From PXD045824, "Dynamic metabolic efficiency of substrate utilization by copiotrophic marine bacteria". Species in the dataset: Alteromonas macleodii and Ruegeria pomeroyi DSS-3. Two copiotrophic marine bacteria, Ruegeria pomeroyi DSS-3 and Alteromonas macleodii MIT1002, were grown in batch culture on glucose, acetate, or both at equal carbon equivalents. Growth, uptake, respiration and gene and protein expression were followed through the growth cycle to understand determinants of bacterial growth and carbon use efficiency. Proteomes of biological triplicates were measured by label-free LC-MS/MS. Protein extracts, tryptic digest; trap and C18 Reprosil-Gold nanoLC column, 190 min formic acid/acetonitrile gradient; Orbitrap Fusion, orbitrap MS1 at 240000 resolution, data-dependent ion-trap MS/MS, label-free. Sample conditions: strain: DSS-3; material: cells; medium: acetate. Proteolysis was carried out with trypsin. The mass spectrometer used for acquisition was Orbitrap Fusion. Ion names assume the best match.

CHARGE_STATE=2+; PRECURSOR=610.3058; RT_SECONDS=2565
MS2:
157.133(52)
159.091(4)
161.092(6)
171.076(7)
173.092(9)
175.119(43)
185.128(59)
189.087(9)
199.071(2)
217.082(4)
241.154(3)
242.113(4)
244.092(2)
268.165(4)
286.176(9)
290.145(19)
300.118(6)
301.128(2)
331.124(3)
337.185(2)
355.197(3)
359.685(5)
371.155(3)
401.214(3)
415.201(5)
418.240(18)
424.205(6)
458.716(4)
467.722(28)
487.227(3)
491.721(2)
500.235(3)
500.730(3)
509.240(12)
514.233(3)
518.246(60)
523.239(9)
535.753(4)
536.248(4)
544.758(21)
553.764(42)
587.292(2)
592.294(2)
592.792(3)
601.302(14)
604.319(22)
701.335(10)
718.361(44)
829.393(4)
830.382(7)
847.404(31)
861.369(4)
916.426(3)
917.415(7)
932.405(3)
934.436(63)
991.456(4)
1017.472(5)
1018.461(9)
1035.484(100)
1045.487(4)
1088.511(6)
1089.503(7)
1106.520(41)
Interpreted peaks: 157.13 a2; 159.09 W immonium; 161.09 internal-TS-28; 171.08 internal-TS-18; 173.09 internal-AT; 175.12 y1; 185.13 b2; 189.09 internal-TS; 199.07 internal-SE-18; 217.08 internal-SE; 244.09 internal-EN; 268.17 b3-18; 286.18 b3; 290.15 y2; 301.13 internal-NW; 331.12 internal-SEN; 355.20 b4-18; 359.69 y5(2+); 401.21 y3-17; 415.20 y6-18(2+); 418.24 y3; 424.21 y6(2+); 458.72 y7-18(2+); 467.72 y7(2+); 509.24 y8-18(2+); 518.25 y8(2+); 544.76 y9-18(2+); 553.76 y9(2+); 587.29 y4-17; 601.30 precursor-18(2+); 604.32 y4; 701.34 y5-17; 718.36 y5; 829.39 y6-18; 830.38 y6-17; 847.40 y6; 916.43 y7-18; 917.42 y7-17; 934.44 y7; 1017.47 y8-18; 1018.46 y8-17; 1035.48 y8; 1045.49 b9; 1088.51 y9-18; 1089.50 y9-17; 1106.52 y9
Call: IATSENWKDR, 99%
Modifications: none
Chemical formula: C52H82N16O18
Share of listed intensity explained: 93%
Source protein: Single-stranded DNA-binding protein (ssb, Q5LSX7)
Neutral mass: 1218.597 Da
Order not fixed by the main ion series: none